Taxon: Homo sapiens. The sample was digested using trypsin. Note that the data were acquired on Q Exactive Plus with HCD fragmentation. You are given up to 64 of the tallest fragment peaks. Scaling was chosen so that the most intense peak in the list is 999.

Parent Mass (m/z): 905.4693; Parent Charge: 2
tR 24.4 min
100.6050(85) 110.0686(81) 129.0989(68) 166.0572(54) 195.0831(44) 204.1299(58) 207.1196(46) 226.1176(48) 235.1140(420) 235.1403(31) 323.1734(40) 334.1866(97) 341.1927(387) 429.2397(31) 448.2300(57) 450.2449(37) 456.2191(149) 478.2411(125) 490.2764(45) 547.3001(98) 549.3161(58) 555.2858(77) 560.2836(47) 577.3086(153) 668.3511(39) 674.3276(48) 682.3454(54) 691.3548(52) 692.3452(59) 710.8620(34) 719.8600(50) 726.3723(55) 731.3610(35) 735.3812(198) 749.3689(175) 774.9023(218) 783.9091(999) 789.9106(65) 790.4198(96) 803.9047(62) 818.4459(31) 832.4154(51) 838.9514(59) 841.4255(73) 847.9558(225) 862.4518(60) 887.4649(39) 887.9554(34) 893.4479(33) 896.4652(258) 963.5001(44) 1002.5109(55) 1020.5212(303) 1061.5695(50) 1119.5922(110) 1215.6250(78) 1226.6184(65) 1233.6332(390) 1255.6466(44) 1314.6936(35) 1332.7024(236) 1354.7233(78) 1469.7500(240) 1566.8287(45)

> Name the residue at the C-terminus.
Residue: lysine (K).

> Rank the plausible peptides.
1. DKPHVNVGTIGHVDHGK, 99%

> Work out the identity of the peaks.
226.1176 -> b(2)-H2O+ | 323.1734 -> b(3)-H2O+ | 334.1866 -> int(PHV) | 341.1927 -> y(3)+ | 448.2300 -> int(PHVN) | 450.2449 -> a(4)+ | 456.2191 -> y(4)+ | 478.2411 -> b(4)+ | 547.3001 -> int(PHVNV) | 549.3161 -> a(5)+ | 555.2858 -> y(5)+ | 560.2836 -> b(5)-NH3+ | 577.3086 -> b(5)+ | 674.3276 -> b(6)-NH3+ | 691.3548 -> b(6)+ | 692.3452 -> y(6)+ | 726.3723 -> b(14)-H2O++ | 731.3610 -> y(7)-H2O+ | 735.3812 -> b(14)++ | 749.3689 -> y(7)+ | 774.9023 -> y(15)-H2O++ | 783.9091 -> y(15)++ | 790.4198 -> b(7)+ | 803.9047 -> b(15)++ | 832.4154 -> b(16)++ | 838.9514 -> y(16)-H2O++ | 847.9558 -> y(16)++ | 862.4518 -> y(8)+ | 896.4652 -> p-H2O++ | 963.5001 -> y(9)+ | 1002.5109 -> y(10)-H2O+ | 1020.5212 -> y(10)+ | 1061.5695 -> b(10)+ | 1119.5922 -> y(11)+ | 1215.6250 -> y(12)-H2O+ | 1233.6332 -> y(12)+ | 1255.6466 -> b(12)+ | 1314.6936 -> y(13)-H2O+ | 1332.7024 -> y(13)+ | 1354.7233 -> b(13)+ | 1469.7500 -> b(14)+

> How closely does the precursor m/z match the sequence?
The calculated m/z comes out at 905.4714, for an error of -2.3 ppm.

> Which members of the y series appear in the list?
y3, y4, y5, y6, y7, y8, y9, y10, y11, y12, y13, y15 and y16.

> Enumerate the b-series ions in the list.
b4, b5, b6, b7, b10, b12, b13, b14, b15 and b16.